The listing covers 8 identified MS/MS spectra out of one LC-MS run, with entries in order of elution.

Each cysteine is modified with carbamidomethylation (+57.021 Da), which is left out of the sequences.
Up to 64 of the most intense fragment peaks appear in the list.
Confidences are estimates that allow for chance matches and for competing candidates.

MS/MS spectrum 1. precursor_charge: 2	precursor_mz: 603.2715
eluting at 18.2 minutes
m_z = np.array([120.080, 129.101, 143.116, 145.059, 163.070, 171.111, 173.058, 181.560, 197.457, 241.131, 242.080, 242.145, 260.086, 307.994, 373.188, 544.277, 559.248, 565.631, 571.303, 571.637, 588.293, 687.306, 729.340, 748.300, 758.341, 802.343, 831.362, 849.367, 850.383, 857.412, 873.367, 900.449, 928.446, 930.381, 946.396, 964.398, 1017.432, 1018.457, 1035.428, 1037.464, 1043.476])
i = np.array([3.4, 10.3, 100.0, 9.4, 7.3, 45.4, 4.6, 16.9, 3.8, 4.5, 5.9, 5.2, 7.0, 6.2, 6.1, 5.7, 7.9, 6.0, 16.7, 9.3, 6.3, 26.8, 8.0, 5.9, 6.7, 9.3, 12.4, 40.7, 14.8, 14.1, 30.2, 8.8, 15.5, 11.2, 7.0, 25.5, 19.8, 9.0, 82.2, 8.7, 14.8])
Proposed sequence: AVADTRDQADGS
P(correct): 99%
Also possible: -
Explained peaks: a2 at 143.12 | y10 at 1035.43 | b2 at 171.11 | y8 at 849.37 | y9 at 964.40 | y10-18 at 1017.43 | b9 at 928.45 | b10 at 1043.48 | b8 at 857.41 | y8-18 at 831.36 | y2-18 at 145.06 | a9 at 900.45 | b7 at 729.34 | y11-17^2 at 559.25 | y2 at 163.07 | y9-18 at 946.40 | y3-18 at 260.09

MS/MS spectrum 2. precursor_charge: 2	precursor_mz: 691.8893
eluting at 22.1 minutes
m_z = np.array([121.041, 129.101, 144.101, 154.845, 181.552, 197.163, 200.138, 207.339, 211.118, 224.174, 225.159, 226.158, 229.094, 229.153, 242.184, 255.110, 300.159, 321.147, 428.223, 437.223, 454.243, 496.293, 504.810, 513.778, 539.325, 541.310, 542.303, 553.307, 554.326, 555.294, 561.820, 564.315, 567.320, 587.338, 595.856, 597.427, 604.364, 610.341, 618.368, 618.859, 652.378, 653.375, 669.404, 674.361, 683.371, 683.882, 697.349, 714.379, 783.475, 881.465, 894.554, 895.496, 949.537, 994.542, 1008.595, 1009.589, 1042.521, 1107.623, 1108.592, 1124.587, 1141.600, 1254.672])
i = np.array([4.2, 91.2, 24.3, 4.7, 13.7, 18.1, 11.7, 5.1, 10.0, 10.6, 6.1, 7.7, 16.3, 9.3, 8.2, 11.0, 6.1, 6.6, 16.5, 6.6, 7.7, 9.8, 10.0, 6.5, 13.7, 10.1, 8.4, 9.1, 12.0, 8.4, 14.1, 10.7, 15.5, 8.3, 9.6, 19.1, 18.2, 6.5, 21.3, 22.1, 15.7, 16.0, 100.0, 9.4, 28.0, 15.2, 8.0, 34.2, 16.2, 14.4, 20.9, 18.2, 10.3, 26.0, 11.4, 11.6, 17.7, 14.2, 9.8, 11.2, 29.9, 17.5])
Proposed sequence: KLVGRDPKNNLE
P(correct): 99%
Also possible: -
Explained peaks: b6 at 669.40 | y6 at 714.38 | y10 at 1141.60 | precursor-17^2 at 683.37 | b11^2 at 618.37 | b8 at 894.55 | y9 at 1042.52 | y11 at 1254.67 | VGRD internal at 428.22 | b6-17 at 652.38 | b10^2 at 561.82 | b9 at 1008.60 | y10-17 at 1124.59 | b2-18 at 224.17 | b9^2 at 504.81 | b9-17^2 at 496.29 | b10-17^2 at 553.31 | b2 at 242.18 | y6-17 at 697.35 | PKNN internal at 454.24 | b2-17 at 225.16

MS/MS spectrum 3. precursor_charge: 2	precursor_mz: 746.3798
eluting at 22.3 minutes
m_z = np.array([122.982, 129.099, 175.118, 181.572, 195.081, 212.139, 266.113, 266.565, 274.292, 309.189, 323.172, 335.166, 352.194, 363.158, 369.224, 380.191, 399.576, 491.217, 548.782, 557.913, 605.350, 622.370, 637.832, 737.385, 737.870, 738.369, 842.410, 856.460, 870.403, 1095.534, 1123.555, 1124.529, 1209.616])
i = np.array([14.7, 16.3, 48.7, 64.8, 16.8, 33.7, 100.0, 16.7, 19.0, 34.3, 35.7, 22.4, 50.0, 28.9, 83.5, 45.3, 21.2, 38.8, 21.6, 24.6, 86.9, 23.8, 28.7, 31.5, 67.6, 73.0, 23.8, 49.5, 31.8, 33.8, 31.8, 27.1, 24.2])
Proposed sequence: (-17.03)-QGPPQQGGHPRPPR
P(correct): 90%
Also possible: -
Explained peaks: b3 at 266.11 | y5-17 at 605.35 | y3 at 369.22 | precursor-17^2+i at 738.37 | precursor-17^2 at 737.87 | y3-17 at 352.19 | y8-17 at 856.46 | y1 at 175.12 | GPPQ internal at 380.19 | b5 at 491.22 | PPQ internal at 323.17 | a11 at 1095.53 | b11 at 1123.56 | precursor-18^2 at 737.39 | y11-17 at 1209.62 | y5 at 622.37

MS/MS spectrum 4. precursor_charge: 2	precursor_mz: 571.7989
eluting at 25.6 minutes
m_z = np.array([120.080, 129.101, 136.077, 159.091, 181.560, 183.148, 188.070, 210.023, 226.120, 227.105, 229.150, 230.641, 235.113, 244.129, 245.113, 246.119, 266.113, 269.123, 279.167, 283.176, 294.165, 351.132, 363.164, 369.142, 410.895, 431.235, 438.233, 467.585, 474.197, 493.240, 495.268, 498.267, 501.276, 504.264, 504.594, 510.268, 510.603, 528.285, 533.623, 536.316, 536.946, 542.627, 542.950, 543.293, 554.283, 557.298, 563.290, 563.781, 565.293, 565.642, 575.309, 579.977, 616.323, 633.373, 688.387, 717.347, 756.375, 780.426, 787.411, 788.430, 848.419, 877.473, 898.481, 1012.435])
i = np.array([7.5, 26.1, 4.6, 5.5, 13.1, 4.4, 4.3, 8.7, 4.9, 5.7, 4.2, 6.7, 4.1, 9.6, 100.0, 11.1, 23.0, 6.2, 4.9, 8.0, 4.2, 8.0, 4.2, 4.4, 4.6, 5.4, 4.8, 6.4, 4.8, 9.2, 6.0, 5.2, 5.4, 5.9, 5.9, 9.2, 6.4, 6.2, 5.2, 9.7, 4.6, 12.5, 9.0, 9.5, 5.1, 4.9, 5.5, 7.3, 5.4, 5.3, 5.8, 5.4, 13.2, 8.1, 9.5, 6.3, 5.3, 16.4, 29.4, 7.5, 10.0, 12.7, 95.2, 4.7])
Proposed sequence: (-17.03)-QGPPPRPGKPE
P(correct): 95%
Also possible: -
Explained peaks: y2 at 245.11 | b9 at 898.48 | b3 at 266.11 | y7 at 780.43 | b6 at 616.32 | y8 at 877.47 | PGK internal at 283.18 | y2-18 at 227.11 | precursor-17^2 at 563.29 | b10^2 at 498.27 | b4 at 363.16

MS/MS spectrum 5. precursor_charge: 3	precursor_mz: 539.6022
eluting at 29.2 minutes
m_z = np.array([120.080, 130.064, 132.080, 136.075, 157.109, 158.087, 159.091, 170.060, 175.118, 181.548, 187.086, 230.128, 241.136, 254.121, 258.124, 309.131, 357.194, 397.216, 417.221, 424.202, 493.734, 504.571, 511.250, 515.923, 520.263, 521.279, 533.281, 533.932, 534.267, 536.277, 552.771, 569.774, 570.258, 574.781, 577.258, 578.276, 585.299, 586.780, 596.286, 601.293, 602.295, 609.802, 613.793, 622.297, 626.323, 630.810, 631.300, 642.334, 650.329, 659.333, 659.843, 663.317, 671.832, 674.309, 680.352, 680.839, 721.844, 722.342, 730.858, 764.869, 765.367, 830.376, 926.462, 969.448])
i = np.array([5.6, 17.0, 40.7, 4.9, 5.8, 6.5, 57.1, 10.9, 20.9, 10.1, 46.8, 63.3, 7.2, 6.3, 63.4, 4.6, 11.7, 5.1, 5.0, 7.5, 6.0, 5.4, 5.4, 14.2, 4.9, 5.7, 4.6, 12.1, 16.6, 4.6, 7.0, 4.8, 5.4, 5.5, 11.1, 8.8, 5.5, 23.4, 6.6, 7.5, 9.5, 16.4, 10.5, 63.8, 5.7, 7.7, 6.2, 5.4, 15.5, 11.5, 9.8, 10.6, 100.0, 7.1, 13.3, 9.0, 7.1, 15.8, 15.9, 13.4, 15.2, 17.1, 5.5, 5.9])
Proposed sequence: AWVAWRNRCQNR
P(correct): 99%
Also possible: -
Explained peaks: y10-17^2 at 671.83 | y9-17^2 at 622.30 | b2 at 258.12 | a2 at 230.13 | W immonium at 159.09 | y8-17^2 at 586.78 | y1 at 175.12 | y6-17 at 830.38 | precursor-17^3+i at 534.27 | y11-17^2+i at 765.37 | y11^3 at 515.92 | y11-17^2 at 764.87 | y10^2 at 680.35 | precursor-17^3 at 533.93 | b3 at 357.19 | y4 at 577.26 | y9^2 at 630.81 | y6^2 at 424.20 | b11^2 at 721.84 | y7-17^2 at 493.73 | y1-18 at 157.11 | y3 at 417.22

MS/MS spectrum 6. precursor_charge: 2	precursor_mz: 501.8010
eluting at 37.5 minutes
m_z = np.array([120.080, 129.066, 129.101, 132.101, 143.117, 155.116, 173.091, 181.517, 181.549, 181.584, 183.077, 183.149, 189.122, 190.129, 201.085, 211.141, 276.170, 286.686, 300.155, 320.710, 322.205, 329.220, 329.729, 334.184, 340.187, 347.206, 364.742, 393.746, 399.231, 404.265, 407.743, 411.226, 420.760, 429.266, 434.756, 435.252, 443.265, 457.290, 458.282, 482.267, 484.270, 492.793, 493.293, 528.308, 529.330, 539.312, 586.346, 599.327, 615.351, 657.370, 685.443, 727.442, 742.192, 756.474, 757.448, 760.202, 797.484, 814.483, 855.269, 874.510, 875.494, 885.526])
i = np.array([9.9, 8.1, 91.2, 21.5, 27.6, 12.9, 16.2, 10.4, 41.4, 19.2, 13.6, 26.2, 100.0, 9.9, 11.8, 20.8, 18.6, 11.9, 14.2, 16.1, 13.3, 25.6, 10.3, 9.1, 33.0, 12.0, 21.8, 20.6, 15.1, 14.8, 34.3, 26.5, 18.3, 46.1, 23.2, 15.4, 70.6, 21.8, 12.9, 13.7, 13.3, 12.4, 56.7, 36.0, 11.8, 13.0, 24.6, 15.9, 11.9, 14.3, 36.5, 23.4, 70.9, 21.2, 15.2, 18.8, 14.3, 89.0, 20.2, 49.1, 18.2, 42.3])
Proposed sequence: KFKAPLEAV
P(correct): 99%
Also possible: -
Explained peaks: y2 at 189.12 | b7 at 814.48 | b8^2 at 443.27 | precursor-17^2 at 493.29 | y8 at 874.51 | b8 at 885.53 | b6 at 685.44 | y5 at 528.31 | b7^2 at 407.74 | PLE internal at 340.19 | APLE internal at 411.23 | y7 at 727.44 | b8-17^2 at 434.76 | b4-18 at 457.29 | b2 at 276.17 | b7-17^2 at 399.23 | b3 at 404.27 | y3-18 at 300.16 | b4-17 at 458.28 | precursor-18^2 at 492.79 | b5^2 at 286.69 | F immonium at 120.08

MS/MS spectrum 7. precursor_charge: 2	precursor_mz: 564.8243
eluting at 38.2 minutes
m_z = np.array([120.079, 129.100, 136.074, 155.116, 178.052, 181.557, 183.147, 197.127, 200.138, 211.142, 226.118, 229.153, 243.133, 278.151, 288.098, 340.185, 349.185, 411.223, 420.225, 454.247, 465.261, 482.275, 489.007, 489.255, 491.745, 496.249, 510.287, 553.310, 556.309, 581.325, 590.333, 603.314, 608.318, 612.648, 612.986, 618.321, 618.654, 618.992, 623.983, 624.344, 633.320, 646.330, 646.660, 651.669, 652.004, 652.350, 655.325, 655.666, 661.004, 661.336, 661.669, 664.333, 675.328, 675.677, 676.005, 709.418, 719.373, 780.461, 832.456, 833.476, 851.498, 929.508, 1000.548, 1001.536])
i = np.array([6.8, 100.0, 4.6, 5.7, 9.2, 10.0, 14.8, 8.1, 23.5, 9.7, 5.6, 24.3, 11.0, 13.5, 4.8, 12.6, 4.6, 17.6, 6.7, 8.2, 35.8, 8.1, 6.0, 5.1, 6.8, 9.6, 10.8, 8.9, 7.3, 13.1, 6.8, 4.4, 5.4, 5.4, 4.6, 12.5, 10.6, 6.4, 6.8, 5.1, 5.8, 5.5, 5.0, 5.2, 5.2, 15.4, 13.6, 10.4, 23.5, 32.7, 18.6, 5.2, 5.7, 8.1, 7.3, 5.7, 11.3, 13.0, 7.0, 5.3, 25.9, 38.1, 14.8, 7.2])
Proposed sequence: KAPLEAVAAKM
P(correct): 99%
Also possible: -
Explained peaks: y9 at 929.51 | y9^2 at 465.26 | b9 at 851.50 | b2 at 200.14 | APLE internal at 411.22 | y10 at 1000.55 | y2 at 278.15 | PLEAVA internal at 581.33 | b8 at 780.46 | PLE internal at 340.19 | y7 at 719.37 | PLEAV internal at 510.29 | precursor-17^2 at 556.31 | y8 at 832.46 | y6 at 590.33 | y4 at 420.23 | b7 at 709.42 | b9-18 at 833.48 | y3 at 349.19

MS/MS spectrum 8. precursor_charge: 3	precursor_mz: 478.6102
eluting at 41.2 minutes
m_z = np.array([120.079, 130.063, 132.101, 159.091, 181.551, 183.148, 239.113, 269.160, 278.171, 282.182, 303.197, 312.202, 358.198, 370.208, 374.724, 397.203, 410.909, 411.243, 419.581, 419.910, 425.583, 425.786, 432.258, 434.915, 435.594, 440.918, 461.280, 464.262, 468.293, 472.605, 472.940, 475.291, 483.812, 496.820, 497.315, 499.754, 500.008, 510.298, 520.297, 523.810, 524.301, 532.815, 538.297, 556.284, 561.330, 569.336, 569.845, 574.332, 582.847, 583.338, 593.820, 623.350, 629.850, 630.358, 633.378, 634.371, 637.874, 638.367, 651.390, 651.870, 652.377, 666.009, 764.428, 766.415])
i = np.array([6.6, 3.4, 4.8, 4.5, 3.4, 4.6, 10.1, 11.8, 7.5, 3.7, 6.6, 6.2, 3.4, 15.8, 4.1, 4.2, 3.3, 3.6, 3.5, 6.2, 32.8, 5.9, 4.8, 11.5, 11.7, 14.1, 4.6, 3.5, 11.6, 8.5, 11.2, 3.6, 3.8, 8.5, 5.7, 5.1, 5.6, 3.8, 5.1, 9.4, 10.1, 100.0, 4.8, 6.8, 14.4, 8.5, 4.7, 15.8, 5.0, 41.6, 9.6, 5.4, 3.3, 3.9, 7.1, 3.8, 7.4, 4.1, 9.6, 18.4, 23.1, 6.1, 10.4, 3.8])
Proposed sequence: ELRRIPIADTHL
P(correct): 90%
Also possible: -
Explained peaks: b9^2 at 532.82 | b10^2 at 583.34 | b11^2+i at 652.38 | b11^2 at 651.87 | b10-18^2 at 574.33 | y3 at 370.21 | y2 at 269.16 | precursor-17^3 at 472.94 | TH internal at 239.11 | b9-17^2 at 524.30 | b5-17 at 651.39 | b9-18^2 at 523.81 | precursor-18^3 at 472.61 | b4^2 at 278.17 | y1 at 132.10 | b6-17^2 at 374.72 | y7 at 766.42 | PIA internal at 282.18

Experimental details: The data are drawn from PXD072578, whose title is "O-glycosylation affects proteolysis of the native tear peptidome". The biological source of the sample is Homo sapiens. Endogenous (native) tear fluid peptides were profiled to characterise circulating O-glycopeptides and how O-glycan proximity affects proteolytic cleavage. Tear fluid from two individual donors and one pooled sample was analysed label-free without enzymatic digestion. Sample conditions: material: tear fluid; extract: endogenous peptides (10 kDa filtrate). Protease digestion: not performed. The instrument in this experiment was Orbitrap Eclipse; ions were fragmented by HCD.